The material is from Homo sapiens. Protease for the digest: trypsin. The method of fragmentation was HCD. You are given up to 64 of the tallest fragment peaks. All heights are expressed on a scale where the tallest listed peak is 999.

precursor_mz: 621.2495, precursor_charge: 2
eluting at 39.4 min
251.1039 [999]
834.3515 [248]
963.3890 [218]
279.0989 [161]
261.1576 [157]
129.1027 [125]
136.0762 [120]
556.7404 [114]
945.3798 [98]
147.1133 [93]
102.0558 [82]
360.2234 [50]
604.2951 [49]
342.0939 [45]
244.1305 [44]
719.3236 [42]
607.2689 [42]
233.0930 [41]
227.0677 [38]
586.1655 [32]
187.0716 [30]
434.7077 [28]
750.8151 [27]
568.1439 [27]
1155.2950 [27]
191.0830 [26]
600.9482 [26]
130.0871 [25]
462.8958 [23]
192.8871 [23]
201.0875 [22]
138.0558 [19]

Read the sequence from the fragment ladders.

Precursor record: m/z 621.2495 | charge 2+ | neutral mass 1240.484 Da.

y-ion ladder, read starting at the C-terminus, from H2O plus a proton (19.018):
y1 147.1133: +128.0955 = K
y2 261.1576: +114.0443 = N
y3 360.2234: +99.0658 = V
y5 604.2951: +244.0717 = maybe D + E, or M(+15.99) + P; order not shown
y6 719.3236: +115.0285 = D
y7 834.3515: +115.0279 = a mass that would fit D
y8 963.3890: +129.0375 = E
Subtracting the last y ion from MH+: 278.10 = maybe D + Y, or F + M; order not shown

The steps fix [gap 278.10]E[gap 115.0279]D[gap 244.0717]VNK, where a mass stands for residues that they leave open.

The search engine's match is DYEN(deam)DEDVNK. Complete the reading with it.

DY accounts for the 278.10 gap (calc. 278.090).
N(deam) accounts for the 115.0279 gap (calc. 115.027).
ED accounts for the 244.0717 gap (calc. 244.070).
Whole peptide: calculated 1240.473 Da, measured 1240.484.

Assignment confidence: confident
Explained peaks: immonium E = 102.0558, y1-18 = 129.1027, y1-17 = 130.0871, immonium Y = 136.0762, y1 = 147.1133, y2-17 = 244.1305, a2 = 251.1039, y2 = 261.1576, b2 = 279.0989, y3 = 360.2234, y5 = 604.2951, y6 = 719.3236, y7 = 834.3515, y8-18 = 945.3798, y8 = 963.3890